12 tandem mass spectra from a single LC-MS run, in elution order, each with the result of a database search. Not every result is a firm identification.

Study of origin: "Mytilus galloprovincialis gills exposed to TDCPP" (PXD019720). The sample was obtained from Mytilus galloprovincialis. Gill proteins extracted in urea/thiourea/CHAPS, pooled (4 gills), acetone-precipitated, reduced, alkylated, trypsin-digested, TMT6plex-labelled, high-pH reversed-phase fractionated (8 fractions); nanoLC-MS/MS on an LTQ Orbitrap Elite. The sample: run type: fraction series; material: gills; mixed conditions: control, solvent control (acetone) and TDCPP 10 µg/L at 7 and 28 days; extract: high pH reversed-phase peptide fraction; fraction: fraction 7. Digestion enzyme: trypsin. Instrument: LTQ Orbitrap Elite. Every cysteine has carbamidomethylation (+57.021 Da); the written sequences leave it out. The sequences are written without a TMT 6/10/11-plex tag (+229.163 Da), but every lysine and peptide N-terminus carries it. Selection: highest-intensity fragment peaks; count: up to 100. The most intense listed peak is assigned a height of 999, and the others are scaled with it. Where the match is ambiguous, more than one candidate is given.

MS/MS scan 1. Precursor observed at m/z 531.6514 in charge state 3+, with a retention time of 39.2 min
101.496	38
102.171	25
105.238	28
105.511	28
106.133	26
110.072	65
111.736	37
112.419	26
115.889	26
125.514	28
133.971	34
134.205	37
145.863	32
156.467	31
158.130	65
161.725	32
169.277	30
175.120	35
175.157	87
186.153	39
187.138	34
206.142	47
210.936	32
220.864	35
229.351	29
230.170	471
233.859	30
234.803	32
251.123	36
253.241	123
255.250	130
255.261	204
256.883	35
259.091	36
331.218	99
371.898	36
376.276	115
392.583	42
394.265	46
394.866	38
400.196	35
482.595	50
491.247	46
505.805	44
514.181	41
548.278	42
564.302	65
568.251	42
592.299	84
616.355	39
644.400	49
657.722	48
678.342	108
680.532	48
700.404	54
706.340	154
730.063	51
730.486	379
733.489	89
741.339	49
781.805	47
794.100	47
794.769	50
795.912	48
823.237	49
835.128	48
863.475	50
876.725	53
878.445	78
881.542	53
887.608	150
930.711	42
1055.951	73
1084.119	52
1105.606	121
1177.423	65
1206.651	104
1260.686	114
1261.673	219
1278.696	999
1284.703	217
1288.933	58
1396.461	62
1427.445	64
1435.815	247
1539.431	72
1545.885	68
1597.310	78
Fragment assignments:
376.276 → y1
887.608 → y4
331.218 → b1
491.247 → b2
592.299 → b3
706.340 → b4
564.302 → a3
678.342 → a4
230.170 → whole tag
Assignment: TCTNPGKK, probability 0.90
Molecular formula: C60[13C]12H124N15[15N]3O19S; Monoisotopic mass: 1591.9324 Da; Intensity explained: 18%

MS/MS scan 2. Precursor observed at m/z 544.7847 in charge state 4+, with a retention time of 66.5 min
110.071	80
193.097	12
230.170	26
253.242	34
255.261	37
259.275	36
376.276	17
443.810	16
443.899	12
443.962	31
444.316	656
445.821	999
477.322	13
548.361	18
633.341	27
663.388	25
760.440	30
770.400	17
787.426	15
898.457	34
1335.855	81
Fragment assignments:
376.276 → y1
477.322 → y2
548.361 → y3
663.388 → y4
760.440 → y5
633.341 → b5
770.400 → b6
898.457 → b7
110.071 → imm H
230.170 → whole tag
Assignment: GSATSHQFFSHPDATK, probability 0.90
Molecular formula: C91[13C]8H148N24[15N]2O29; Monoisotopic mass: 2175.1115 Da; Intensity explained: 13%

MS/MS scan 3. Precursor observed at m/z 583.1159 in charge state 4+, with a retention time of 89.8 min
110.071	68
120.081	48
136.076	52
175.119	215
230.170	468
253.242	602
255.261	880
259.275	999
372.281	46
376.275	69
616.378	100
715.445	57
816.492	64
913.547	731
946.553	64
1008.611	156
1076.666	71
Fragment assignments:
175.119 → y1
616.378 → y5
715.445 → y6
816.492 → y7
913.547 → y8
946.553 → b4
230.170 → whole tag
Assignment: KTEEIKPTVVTIQR, probability 0.90
Molecular formula: C96[13C]12H188N23[15N]3O29; Monoisotopic mass: 2328.4349 Da; Intensity explained: 36%

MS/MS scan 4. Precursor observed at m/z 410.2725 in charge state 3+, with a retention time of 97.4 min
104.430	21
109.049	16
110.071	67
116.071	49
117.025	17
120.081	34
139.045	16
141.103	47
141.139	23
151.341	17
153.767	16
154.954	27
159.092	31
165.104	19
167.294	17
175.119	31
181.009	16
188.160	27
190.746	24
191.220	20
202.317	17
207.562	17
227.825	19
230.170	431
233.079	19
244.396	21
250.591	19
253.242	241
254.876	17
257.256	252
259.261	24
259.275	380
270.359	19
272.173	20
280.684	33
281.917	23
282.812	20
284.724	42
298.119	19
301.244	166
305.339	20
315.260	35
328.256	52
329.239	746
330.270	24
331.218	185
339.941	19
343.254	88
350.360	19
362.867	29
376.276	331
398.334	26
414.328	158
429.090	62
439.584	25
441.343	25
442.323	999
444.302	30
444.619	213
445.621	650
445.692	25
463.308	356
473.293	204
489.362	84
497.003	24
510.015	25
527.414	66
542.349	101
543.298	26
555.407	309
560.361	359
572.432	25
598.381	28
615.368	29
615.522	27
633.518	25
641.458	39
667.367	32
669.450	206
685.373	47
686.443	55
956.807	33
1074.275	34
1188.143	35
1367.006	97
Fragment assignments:
376.276 → y1
463.308 → y2
560.361 → y3
280.684 → y3++
329.239 → b1
442.323 → b2
555.407 → b3
669.450 → b4
542.349 → y3-H2O
272.173 → y3-NH3++
301.244 → a1
414.328 → a2
527.414 → a3
641.458 → a4
230.170 → whole tag
Assignment: VIINPSK, probability 0.98
Molecular formula: C51[13C]8H103N11[15N]2O14; Monoisotopic mass: 1227.7957 Da; Intensity explained: 52%

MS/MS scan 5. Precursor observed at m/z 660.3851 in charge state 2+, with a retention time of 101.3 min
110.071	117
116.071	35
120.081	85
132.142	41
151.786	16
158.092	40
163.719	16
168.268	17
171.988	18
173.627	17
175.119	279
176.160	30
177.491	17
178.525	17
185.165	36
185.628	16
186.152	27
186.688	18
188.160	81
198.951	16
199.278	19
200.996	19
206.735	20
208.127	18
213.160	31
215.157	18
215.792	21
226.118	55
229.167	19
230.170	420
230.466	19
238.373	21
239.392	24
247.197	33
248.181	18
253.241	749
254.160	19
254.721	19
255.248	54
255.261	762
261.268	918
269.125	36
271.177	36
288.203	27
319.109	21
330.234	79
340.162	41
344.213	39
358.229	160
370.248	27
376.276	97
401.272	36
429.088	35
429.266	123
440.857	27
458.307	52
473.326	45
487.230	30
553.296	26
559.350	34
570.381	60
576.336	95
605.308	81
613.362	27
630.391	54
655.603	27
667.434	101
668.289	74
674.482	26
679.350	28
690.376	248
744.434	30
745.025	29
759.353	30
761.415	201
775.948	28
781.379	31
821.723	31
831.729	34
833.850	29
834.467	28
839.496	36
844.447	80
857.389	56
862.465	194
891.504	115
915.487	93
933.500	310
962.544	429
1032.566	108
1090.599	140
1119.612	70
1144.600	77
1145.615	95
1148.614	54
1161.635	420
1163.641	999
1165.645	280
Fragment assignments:
175.119 → y1
288.203 → y2
458.307 → y4
630.391 → y6
744.434 → y7
891.504 → y8
962.544 → y9
358.229 → b1
429.266 → b2
576.336 → b3
690.376 → b4
761.415 → b5
862.465 → b6
933.500 → b7
1032.566 → b8
158.092 → y1-NH3
271.177 → y2-NH3
370.248 → y3-NH3
613.362 → y6-NH3
844.447 → b6-H2O
915.487 → b7-H2O
330.234 → a1
401.272 → a2
834.467 → a6
120.081 → imm F
230.170 → whole tag
Assignment: QAFNATAVIR, probability 0.99
Molecular formula: C56[13C]4H99N16[15N]O16; Monoisotopic mass: 1318.7560 Da; Intensity explained: 34%

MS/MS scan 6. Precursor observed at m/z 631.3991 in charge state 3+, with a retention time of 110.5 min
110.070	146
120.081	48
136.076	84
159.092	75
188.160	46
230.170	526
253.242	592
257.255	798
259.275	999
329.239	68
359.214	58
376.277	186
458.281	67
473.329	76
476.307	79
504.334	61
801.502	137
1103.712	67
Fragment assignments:
376.277 → y1
504.334 → y2
801.502 → y5
359.214 → b1
458.281 → b2
136.076 → imm Y
230.170 → whole tag
Assignment: EVLKYPSIQK, probability 0.90
Molecular formula: C80[13C]12H153N16[15N]3O22; Monoisotopic mass: 1891.1751 Da; Intensity explained: 27%

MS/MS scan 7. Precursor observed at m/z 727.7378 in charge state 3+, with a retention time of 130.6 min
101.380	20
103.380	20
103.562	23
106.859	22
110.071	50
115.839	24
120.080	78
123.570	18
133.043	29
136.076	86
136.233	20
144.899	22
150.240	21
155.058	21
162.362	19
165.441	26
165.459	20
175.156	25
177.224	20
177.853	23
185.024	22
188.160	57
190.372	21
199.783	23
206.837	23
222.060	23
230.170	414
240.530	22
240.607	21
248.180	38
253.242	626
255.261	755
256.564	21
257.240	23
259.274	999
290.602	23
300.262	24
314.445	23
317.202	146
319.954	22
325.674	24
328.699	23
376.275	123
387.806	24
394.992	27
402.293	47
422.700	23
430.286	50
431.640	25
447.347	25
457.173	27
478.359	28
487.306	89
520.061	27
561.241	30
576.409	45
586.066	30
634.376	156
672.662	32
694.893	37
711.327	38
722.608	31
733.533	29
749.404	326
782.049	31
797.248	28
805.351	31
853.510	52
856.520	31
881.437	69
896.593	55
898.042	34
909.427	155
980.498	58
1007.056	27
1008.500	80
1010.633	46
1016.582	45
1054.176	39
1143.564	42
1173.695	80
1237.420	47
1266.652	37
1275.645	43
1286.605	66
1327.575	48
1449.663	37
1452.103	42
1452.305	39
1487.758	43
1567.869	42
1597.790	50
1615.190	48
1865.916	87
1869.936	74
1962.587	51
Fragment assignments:
376.275 → y1
733.533 → y2
896.593 → y3
1010.633 → y4
1173.695 → y5
317.202 → b1
430.286 → b2
487.306 → b3
634.376 → b4
749.404 → b5
909.427 → b6
1008.500 → b7
402.293 → a2
881.437 → a6
120.080 → imm F
133.043 → imm C(cam)
136.076 → imm Y
230.170 → whole tag
Assignment: SLGFDCVYNYKK, probability 0.99
Molecular formula: C92[13C]12H160N19[15N]3O26S; Monoisotopic mass: 2180.1908 Da; Intensity explained: 30%

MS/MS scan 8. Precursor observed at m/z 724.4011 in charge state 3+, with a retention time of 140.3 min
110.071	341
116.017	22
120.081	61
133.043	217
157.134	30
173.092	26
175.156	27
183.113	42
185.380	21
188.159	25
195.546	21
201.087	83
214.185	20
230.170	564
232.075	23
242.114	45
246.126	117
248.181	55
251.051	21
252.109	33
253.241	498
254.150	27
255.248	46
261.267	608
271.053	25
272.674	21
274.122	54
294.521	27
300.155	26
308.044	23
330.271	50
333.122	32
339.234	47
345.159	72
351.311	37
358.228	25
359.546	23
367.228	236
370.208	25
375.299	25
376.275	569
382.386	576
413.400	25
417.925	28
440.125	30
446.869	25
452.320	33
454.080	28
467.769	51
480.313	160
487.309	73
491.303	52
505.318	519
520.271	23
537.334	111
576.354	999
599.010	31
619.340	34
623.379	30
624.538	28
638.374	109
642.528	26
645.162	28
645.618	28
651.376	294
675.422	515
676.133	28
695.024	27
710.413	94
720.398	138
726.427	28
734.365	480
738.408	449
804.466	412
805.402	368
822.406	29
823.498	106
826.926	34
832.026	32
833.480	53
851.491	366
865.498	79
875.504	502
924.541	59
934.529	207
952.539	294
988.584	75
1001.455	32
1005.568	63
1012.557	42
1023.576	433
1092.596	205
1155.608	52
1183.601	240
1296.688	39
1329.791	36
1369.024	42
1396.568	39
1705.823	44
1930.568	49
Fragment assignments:
376.275 → y1
505.318 → y2
576.354 → y3
675.422 → y4
804.466 → y5
875.504 → y6
988.584 → y7
367.228 → b1
480.313 → b2
537.334 → b3
651.376 → b4
738.408 → b5
851.491 → b6
952.539 → b7
1023.576 → b8
1183.601 → b9
1296.688 → b10
487.309 → y2-H2O
720.398 → b5-H2O
833.480 → b6-H2O
934.529 → b7-H2O
467.769 → b7-H2O++
1005.568 → b8-H2O
339.234 → a1
452.320 → a2
623.379 → a4
710.413 → a5
823.498 → a6
924.541 → a7
1155.608 → a9
173.092 → int(TA)
201.087 → int(AE)
232.075 → int(AC)
246.126 → int(CL-CO)
274.122 → int(CL)
300.155 → int(AEV)
333.122 → int(TAC)
345.159 → int(ACL)
110.071 → imm H
133.043 → imm C(cam)
230.170 → whole tag
Assignment: HLGNSLTACLAEVAEK, probability 0.99
Molecular formula: C88[13C]8H161N23[15N]2O29S; Monoisotopic mass: 2170.1822 Da; Intensity explained: 66%

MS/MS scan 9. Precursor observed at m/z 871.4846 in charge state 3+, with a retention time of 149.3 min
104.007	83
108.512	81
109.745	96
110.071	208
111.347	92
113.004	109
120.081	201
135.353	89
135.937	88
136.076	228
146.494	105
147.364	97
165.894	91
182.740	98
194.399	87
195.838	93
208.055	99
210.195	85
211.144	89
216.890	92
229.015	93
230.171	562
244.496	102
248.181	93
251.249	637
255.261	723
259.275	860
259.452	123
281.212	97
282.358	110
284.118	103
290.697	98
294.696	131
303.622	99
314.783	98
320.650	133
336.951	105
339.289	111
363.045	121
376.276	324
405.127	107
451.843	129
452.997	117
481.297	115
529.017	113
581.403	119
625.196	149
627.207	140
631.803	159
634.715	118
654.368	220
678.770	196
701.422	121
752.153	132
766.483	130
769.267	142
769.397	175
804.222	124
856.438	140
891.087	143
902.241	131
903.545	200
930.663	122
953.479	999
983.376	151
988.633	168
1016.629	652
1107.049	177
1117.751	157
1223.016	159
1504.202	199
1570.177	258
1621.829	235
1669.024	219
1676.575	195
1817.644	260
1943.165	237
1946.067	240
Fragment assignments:
376.276 → y1
654.368 → y3
769.397 → y4
856.438 → y5
953.479 → y6
903.545 → b4
1016.629 → b5
988.633 → a5
120.081 → imm F
136.076 → imm Y
230.171 → whole tag
Assignment: KQGMLPLTFANPSDYDK, probability 0.90
Molecular formula: C110[13C]12H193N24[15N]3O33S; Monoisotopic mass: 2611.4288 Da; Intensity explained: 27%

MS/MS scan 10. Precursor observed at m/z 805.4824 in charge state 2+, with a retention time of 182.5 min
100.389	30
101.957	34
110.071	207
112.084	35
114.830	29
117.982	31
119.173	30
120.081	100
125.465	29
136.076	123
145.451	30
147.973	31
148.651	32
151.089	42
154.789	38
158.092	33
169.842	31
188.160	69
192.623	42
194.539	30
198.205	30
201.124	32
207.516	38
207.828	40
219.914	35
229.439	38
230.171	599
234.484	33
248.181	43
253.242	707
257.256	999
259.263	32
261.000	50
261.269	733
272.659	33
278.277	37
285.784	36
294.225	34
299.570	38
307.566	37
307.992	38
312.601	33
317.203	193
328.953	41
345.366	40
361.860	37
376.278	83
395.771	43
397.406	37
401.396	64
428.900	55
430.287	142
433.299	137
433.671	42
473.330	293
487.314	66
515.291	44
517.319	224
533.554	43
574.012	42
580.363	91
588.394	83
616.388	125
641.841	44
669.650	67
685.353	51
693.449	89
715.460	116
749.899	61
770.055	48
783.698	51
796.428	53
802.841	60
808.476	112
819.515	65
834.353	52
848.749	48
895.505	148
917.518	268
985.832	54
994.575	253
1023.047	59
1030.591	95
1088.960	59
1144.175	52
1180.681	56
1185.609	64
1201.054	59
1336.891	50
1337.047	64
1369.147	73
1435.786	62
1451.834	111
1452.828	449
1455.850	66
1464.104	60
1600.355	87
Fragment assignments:
376.278 → y1
433.299 → y2
580.363 → y3
693.449 → y4
808.476 → y5
895.505 → y6
994.575 → y7
1180.681 → y9
317.203 → b1
430.287 → b2
517.319 → b3
616.388 → b4
715.460 → b5
917.518 → b7
1030.591 → b8
588.394 → a4
120.081 → imm F
230.171 → whole tag
Assignment: SLSVVSDLFGK, probability 0.99
Molecular formula: C68[13C]8H126N14[15N]2O21; Monoisotopic mass: 1608.9493 Da; Intensity explained: 30%

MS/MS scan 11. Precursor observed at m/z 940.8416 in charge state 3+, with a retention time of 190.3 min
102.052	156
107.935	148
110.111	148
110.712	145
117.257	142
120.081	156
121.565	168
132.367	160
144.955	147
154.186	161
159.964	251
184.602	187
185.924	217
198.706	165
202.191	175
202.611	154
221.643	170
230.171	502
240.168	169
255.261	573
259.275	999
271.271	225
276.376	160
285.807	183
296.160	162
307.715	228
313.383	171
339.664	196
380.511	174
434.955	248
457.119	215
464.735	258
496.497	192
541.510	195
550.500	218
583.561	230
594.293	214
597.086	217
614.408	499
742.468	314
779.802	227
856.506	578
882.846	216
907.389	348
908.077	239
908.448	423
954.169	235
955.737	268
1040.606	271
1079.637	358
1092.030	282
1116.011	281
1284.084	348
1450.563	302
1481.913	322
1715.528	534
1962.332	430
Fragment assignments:
908.448 → y6
614.408 → b4
742.468 → b5
856.506 → b6
120.081 → imm F
230.171 → whole tag
Assignment: AITVQNIANEVNFGVLNCSNGK, probability 0.60

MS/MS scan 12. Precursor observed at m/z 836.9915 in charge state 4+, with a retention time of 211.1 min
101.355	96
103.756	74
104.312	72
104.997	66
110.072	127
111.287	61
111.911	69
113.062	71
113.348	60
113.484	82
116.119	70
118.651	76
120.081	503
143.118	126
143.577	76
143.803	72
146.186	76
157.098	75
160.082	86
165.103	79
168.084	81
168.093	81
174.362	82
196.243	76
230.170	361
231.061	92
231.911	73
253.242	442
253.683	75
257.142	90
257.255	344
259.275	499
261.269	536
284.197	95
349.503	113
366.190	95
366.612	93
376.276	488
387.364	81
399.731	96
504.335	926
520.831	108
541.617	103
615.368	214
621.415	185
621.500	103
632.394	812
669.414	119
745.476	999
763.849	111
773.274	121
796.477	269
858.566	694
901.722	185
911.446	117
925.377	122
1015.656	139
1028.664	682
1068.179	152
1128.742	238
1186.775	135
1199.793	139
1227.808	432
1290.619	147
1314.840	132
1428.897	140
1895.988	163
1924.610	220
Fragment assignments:
376.276 → y1
504.335 → y2
632.394 → y3
745.476 → y4
858.566 → y5
1028.664 → y7
1015.656 → b5
1128.742 → b6
1227.808 → b7
1314.840 → b8
615.368 → y3-NH3
157.098 → int(GV)
231.061 → int(DD)
284.197 → int(LGL)
120.081 → imm F
230.170 → whole tag
Assignment: VKDLTIVSNNAGVDDFGLGLLLQQK, probability 0.90
Molecular formula: C142[13C]12H257N34[15N]3O44; Monoisotopic mass: 3343.9324 Da; Intensity explained: 50%